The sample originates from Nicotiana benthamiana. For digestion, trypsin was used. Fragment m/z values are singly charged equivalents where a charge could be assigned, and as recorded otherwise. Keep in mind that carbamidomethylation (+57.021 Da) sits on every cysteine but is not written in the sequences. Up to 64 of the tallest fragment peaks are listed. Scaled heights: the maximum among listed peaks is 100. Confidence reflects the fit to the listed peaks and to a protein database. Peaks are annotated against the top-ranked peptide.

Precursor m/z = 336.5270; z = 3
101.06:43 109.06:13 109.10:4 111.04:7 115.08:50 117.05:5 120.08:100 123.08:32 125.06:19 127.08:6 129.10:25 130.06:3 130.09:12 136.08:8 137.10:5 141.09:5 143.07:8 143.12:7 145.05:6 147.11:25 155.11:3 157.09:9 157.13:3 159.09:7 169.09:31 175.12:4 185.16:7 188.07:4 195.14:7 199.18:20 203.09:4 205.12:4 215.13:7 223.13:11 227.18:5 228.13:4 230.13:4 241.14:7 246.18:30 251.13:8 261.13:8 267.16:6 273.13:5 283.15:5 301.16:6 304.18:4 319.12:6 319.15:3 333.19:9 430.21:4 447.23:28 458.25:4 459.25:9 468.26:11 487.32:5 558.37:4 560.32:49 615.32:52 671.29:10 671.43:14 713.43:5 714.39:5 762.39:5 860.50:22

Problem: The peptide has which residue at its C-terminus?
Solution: K, lysine.

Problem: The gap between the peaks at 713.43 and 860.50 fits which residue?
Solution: Observed 147.07, residue mass 147.07, matched to phenylalanine (F).

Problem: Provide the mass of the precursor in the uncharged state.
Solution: Evaluating 3 × (m/z − 1.00728) gives 1006.559 Da.

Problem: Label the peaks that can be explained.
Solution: 120.08 imm F | 129.10 y1-H2O | 130.09 y1-NH3 | 147.11 y1 | 246.18 y2 | 468.26 internal RPVD | 713.43 y6 | 762.39 b6 | 860.50 y7

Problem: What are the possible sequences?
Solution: {"FFRPVDVK": "very likely"}

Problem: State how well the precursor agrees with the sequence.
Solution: Theory gives m/z 336.5273; the error is then -0.8 ppm.

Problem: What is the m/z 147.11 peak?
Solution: Assignment for m/z 147.11: y1, i.e. the last residue (K), charge 1+.

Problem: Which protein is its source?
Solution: Aladin isoform X1 (LOC104219919, A0A1U7W2Z3, Nicotiana sylvestris), residues 85 to 92; it is shared, with other genes numbering 1.